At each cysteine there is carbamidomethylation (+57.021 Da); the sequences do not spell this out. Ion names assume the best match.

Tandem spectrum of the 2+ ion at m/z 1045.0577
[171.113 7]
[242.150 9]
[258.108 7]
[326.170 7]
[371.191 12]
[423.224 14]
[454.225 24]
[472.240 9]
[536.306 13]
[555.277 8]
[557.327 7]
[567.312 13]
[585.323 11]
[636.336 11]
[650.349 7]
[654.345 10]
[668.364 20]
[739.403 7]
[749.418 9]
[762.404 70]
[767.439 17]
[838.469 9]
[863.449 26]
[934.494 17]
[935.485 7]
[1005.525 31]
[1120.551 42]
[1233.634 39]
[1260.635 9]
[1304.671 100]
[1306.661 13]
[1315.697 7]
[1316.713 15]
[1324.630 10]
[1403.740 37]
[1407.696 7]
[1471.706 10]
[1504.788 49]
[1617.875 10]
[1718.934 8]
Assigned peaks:
* 423.224 = y3
* 536.306 = y4
* 762.404 = y6
* 863.449 = y7
* 934.494 = y8
* 1005.525 = y9
* 1120.551 = y10
* 1233.634 = y11
* 1304.671 = y12
* 1403.740 = y13
* 1504.788 = y14
* 1617.875 = y15
* 1718.934 = y16
* 171.113 = b2
* 242.150 = b3
* 371.191 = b4
* 472.240 = b5
* 585.323 = b6
* 454.225 = b5-H2O
* 567.312 = b6-H2O
* 668.364 = b7-H2O
* 838.469 = b9-H2O
* 557.327 = a6
* 258.108 = int. GAE
Proposed peptides:
* LGAETLTVALDAATPELFEK 99%
PTMs: none; Chemical formula: C94H153N21O32; Theoretical neutral mass: 2088.0991 Da; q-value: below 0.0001; Protein match: Radical SAM core domain-containing protein (aq_1958, O67770); Species: Aquifex aeolicus; Measured neutral mass: 2088.101 Da

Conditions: The sample analysed here came from Aquifex aeolicus. Recorded for this sample: strain: VF5; material: cells; medium: SME mineral medium with H2/CO2 and thiosulfate; time: late exponential phase; extract: soluble fraction. Cleavage enzyme: trypsin. Fragmentation: HCD; instrument: Q Exactive.